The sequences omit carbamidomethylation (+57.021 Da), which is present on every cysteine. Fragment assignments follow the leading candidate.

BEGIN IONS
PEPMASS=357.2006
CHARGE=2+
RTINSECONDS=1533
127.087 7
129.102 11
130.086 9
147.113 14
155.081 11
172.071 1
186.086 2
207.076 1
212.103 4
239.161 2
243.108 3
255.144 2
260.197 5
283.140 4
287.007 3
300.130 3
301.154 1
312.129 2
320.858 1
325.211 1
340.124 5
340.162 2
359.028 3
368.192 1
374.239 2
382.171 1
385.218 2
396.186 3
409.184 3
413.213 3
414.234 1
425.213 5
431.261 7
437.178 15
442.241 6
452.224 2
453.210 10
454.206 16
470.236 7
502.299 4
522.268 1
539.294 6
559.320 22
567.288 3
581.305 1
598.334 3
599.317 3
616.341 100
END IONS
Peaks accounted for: 147.113 is y(1) +K, 260.197 is y(2) +I, 374.239 is y(3) +N, 431.261 is y(4) +G, 502.299 is y(5) +A, 559.320 is y(6) +G, 616.341 is y(7) +G, 155.081 is b(2) +PG, 212.103 is b(3) +G, 283.140 is b(4) +A, 340.162 is b(5) +G, 454.206 is b(6) +N, 567.288 is b(7) +I, 129.102 is y(1)-H2O, 130.086 is y(1)-NH3, 414.234 is y(4)-NH3, 599.317 is y(7)-NH3, 437.178 is b(6)-NH3, 127.087 is a(2), 255.144 is a(4), 539.294 is a(7), 172.071 is int. GN, 186.086 is int. GGA, 243.108 is int. AGN, 300.130 is int. GAGN
Sequences that fit:
1. PGGAGNIK (0.99)
Mods: none; Formula: C30H52N10O10; Explained intensity: 79%; Cleavages seen: 7 of 7; From protein: Heat shock protein beta-7 (HSPB7, Q9UBY9); Organism: Homo sapiens; Neutral mass: 712.387 Da; Order not fixed by the main ion series: none

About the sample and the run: Source organism: Homo sapiens. Digest: trypsin. Peptide fragmentation: HCD.